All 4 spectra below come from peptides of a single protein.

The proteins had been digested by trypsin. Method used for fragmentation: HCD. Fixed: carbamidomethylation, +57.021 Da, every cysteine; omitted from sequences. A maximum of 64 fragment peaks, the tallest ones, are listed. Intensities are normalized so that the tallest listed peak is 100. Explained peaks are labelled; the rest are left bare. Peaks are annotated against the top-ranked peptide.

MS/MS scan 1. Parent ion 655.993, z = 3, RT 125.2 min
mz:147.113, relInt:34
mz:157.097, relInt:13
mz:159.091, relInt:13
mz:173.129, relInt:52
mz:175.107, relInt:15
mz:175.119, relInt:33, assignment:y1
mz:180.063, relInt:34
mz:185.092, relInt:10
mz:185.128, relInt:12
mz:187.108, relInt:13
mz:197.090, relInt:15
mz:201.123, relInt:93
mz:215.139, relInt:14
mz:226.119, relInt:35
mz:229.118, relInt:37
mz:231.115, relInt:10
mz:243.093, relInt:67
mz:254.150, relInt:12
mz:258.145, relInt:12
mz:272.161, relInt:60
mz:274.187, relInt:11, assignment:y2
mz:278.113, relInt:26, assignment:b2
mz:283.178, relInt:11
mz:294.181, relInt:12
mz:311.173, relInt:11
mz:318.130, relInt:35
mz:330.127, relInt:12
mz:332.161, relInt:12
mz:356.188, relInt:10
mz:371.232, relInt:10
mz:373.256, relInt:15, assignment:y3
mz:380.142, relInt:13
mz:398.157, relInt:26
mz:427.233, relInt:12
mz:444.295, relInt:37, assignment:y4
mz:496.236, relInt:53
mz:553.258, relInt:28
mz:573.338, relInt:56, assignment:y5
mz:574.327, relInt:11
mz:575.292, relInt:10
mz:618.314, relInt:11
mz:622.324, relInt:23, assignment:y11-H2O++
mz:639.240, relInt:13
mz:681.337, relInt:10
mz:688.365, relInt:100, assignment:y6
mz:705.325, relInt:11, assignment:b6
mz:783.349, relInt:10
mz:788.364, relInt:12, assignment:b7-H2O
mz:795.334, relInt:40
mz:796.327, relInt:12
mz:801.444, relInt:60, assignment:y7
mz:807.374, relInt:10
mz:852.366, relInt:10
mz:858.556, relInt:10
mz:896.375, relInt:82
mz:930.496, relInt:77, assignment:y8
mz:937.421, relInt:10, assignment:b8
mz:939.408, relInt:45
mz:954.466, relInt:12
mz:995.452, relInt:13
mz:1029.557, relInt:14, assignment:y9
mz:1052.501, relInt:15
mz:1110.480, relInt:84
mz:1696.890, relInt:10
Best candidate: YNVDNVTMVEIDEAVVR
Match confidence: 0.99

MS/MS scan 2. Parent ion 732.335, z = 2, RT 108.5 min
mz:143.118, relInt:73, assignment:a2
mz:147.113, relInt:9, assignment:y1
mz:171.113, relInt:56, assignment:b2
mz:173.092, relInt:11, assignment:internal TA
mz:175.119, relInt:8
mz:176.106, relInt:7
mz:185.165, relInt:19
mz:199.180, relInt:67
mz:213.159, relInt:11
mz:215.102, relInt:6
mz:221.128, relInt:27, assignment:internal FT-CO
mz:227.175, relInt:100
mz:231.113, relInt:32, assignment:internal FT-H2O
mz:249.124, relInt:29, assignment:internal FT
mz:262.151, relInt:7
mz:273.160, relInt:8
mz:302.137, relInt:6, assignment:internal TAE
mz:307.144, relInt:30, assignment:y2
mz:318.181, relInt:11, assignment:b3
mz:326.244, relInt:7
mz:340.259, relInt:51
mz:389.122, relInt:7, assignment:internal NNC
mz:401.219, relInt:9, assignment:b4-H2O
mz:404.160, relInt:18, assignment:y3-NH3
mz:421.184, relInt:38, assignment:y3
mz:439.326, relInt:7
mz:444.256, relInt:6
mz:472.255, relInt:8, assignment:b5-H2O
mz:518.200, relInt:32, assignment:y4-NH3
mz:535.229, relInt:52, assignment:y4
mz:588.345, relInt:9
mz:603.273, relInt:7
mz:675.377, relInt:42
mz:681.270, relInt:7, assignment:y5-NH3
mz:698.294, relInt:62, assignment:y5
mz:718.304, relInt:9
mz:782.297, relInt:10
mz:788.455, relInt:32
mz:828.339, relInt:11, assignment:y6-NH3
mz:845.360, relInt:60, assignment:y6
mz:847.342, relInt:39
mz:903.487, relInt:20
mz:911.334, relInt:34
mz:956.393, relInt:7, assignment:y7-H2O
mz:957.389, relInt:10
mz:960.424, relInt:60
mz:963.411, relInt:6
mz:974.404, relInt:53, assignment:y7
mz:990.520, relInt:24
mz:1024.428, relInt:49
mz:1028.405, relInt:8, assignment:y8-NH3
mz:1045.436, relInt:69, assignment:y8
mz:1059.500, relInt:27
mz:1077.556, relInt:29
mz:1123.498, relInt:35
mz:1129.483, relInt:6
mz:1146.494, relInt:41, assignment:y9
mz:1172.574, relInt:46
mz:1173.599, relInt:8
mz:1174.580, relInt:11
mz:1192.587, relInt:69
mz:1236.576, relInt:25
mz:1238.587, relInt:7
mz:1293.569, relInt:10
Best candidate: GLFTAEFYNNCK
Match confidence: 0.99
Probably co-isolated: GLVDSSDLSLNVSR (2+), giving y1 175.119, y2 262.151, y5 588.345, y6 675.377, y8 903.487, y9 990.520, y10 1077.556, y11 1192.587

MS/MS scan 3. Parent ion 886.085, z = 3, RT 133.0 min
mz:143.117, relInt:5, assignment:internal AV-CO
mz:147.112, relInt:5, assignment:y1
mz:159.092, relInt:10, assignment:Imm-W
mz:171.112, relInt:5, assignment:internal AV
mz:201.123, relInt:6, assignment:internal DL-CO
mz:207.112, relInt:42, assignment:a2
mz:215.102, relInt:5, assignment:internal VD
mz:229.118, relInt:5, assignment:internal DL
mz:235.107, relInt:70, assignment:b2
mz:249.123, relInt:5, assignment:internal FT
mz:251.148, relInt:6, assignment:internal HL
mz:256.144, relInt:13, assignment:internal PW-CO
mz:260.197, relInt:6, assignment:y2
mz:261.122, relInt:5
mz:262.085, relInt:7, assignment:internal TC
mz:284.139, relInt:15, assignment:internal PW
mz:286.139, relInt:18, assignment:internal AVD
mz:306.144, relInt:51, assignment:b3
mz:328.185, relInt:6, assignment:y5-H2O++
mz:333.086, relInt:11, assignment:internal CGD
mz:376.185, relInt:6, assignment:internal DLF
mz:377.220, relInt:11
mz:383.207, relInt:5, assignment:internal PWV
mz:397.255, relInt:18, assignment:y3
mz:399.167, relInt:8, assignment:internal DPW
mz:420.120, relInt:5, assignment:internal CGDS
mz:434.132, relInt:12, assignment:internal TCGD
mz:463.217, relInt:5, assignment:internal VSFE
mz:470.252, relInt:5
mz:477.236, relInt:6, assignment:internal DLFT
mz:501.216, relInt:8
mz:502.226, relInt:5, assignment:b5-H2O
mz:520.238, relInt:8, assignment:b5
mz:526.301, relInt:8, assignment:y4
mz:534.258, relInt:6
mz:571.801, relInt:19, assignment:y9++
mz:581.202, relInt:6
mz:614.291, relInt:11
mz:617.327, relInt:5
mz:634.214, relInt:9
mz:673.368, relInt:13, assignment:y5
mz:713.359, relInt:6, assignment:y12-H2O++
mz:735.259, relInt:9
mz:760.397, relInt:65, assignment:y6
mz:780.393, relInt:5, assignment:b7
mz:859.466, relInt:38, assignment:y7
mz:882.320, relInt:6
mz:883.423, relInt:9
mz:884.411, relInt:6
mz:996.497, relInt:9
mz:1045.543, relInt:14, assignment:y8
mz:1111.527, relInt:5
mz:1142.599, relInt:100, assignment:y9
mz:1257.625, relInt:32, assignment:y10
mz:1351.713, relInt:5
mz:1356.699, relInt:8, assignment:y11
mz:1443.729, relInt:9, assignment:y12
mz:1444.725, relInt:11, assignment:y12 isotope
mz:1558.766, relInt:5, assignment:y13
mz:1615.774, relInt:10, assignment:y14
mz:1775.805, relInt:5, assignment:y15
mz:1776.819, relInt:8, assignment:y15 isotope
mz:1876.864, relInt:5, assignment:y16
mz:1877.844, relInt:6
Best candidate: YAAVDLFTCGDSVDPWVSFEHLK
Match confidence: 0.99

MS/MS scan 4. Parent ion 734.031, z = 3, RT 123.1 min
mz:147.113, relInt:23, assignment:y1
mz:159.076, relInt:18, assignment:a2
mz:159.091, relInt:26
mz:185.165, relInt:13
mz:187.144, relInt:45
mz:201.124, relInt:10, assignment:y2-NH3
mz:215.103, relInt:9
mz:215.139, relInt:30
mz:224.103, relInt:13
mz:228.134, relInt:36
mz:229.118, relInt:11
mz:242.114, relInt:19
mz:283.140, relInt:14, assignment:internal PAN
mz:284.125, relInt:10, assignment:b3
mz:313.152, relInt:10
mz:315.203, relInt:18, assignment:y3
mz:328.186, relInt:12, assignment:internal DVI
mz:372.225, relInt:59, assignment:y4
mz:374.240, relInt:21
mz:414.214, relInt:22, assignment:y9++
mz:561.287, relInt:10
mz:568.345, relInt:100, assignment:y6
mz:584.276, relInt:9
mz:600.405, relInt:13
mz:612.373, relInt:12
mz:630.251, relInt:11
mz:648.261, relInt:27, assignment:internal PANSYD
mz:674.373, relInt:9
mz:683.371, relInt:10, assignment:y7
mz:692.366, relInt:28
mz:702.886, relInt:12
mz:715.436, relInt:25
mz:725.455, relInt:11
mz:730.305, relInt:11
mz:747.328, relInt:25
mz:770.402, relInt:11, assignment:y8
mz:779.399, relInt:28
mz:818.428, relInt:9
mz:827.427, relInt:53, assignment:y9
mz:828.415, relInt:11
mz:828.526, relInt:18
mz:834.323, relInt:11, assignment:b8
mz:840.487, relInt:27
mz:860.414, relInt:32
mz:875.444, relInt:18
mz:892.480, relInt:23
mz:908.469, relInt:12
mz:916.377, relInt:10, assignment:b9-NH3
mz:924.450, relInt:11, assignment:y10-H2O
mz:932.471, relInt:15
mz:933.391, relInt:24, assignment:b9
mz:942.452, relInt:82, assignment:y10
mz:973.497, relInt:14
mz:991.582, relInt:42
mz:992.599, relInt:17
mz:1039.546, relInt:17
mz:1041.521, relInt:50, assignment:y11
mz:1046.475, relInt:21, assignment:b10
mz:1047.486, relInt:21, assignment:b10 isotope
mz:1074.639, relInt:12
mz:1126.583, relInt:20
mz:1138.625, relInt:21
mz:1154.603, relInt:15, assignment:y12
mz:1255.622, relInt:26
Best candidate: DAPANSYDVIIVDGSDPVGPAK
Match confidence: 0.90
Not ruled out: DAAPNSYDVIIVDGSDPVGPAK (prob. 0.05)
More than one sequence is compatible with the scan.

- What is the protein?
  S-adenosylmethionine decarboxylase proenzyme (speE, Q6MHD4, Bdellovibrio bacteriovorus).

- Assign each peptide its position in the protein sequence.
  YAAVDLFTCGDSVDPWVSFEHLK (75-97), YNVDNVTMVEIDEAVVR (238-254), DAPANSYDVIIVDGSDPVGPAK (285-306), GLFTAEFYNNCK (307-318).

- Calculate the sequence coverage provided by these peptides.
  The covered part amounts to 74 of 428 residues (17%).